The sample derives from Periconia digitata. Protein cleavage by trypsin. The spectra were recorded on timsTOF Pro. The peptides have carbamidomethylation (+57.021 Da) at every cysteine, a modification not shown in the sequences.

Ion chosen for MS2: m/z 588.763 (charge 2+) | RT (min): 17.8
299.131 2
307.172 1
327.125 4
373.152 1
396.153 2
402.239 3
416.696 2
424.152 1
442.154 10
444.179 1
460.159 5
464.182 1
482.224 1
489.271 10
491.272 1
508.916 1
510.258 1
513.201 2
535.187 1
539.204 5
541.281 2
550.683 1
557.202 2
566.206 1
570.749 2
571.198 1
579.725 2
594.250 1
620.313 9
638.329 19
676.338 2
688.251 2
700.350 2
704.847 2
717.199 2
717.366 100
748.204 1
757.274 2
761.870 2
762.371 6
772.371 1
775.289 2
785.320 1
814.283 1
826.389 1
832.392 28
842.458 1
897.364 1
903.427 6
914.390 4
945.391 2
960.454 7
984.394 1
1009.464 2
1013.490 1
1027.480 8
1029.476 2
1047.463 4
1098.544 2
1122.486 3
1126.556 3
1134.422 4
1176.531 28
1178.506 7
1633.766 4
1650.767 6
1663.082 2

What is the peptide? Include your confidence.
ESGADPMSGIGR
Estimated probability: 99%
Also possible: nothing close

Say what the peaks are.
b4-18 = 327.125; internal-PMSG = 373.152; y4 = 402.239; y8^2 = 416.696; b5-18 = 442.154; b5 = 460.159; y5 = 489.271; b6-18 = 539.204; y6 = 620.313; b7 = 688.251; y7-17 = 700.350; y7 = 717.366; b8-18 = 757.274; b8 = 775.289; b9-18 = 814.283; y8 = 832.392; y9 = 903.427; b10 = 945.391; y10 = 960.454; b11-18 = 984.394; y11-18 = 1029.476; y11 = 1047.463

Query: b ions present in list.
b5, b7, b8 and b10.